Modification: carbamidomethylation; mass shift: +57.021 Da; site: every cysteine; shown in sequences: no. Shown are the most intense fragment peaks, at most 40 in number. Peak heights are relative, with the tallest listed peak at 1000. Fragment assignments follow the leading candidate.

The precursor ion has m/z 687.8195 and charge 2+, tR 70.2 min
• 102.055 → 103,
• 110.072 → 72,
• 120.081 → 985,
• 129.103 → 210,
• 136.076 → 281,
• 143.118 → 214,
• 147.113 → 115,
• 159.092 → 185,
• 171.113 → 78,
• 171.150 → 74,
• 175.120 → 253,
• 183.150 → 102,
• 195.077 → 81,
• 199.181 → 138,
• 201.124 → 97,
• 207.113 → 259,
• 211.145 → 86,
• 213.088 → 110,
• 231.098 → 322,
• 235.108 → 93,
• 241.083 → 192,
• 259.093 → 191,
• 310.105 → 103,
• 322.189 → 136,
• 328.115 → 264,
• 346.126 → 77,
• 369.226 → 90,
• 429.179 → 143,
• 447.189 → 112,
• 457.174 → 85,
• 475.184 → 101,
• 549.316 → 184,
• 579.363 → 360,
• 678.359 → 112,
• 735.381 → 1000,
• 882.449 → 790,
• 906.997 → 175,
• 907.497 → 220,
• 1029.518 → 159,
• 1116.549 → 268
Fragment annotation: y1 +R = 175.120; y2 +F = 322.189; y4 +NL = 549.316; y5 +E = 678.359; y6 +G = 735.381; y7 +F = 882.449; y8 +F = 1029.518; y9 +S = 1116.549; b2 +EE = 259.093; b3 +S = 346.126; b2-H2O = 241.083; b3-H2O = 328.115; b4-H2O = 475.184; a1 = 102.055; a2 = 231.098; internal-SF-CO = 207.113; internal-SF = 235.108; immonium F = 120.081
Peptide: EESFFGENLFR
Assignment confidence: very strong
Could also be: none close
Mods: none
Formula: C63H87N15O20
Error: -0.5 ppm
Matched intensity: 64%
Backbone bonds with an ion: 8 of 10
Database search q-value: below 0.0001
Residues whose order the peaks leave open: N8-L9

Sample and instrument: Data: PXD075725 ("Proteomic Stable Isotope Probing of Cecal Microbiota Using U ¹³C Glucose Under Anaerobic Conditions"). Proteins extracted from anaerobic cultures, FASP trypsin digestion (30 kDa filters), desalted; 1 µg peptides on XSelect CSH C18 nanoLC, 90 min gradient, Orbitrap Fusion DDA, HCD MS2 at 30,000 resolution, 5 m/z isolation window. Conditions of this sample: organism: mouse cecal microbiota; treatment: 100% U-13C glucose labelling; medium: deoxygenated M9 medium with 0.3 g/L sodium thioglycolate; setting: anaerobic incubation. The protease used was trypsin. Instrument: Orbitrap Fusion Lumos; fragmentation: HCD.